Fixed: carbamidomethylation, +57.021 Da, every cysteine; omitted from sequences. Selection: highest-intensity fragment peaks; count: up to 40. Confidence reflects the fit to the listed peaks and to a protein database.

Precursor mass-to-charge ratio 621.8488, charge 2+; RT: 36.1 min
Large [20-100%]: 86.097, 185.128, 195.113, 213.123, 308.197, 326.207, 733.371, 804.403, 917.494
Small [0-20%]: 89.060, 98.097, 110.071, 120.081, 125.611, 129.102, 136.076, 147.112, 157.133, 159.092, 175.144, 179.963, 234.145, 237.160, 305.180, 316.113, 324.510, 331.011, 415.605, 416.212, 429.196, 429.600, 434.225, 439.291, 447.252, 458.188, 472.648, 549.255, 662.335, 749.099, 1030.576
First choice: [+26.0157]-VSILAAIDEASK
Reliability: highly likely, 85%
Modifications: an acetaldehyde adduct on the N-terminus | Precursor mass error: -3.0 ppm | Bonds covered: 10 of 11 | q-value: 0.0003 | Observed mass: 1241.683 Da
What each peak is: {"147.11": "y1+", "234.15": "y2+", "305.18": "y3+", "434.23": "y4+", "549.26": "y5+", "662.34": "y6+", "733.37": "y7+", "804.40": "y8+", "917.49": "y9+", "1030.58": "y10+", "213.12": "b2+", "326.21": "b3+", "439.29": "b4+", "129.10": "y1-H2O+", "416.21": "y4-H2O+", "195.11": "b2-H2O+", "308.20": "b3-H2O+", "98.10": "a1+", "185.13": "a2+", "316.11": "int(DEA)", "429.20": "int(AIDE)", "86.10": "imm. L/I"}

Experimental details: Organism(s): Plasmodium falciparum 3D7. Sample details: material: asexual blood-stage parasites (saponin-isolated); genotype: PfCullin-2-cDDHA knock-in (HA-tagged); treatment: bait PfCullin-2-HA; extract: anti-HA immunoprecipitate. Digestion of the proteins employed trypsin. Fragmentation was carried out by HCD, with Q Exactive HF as the instrument.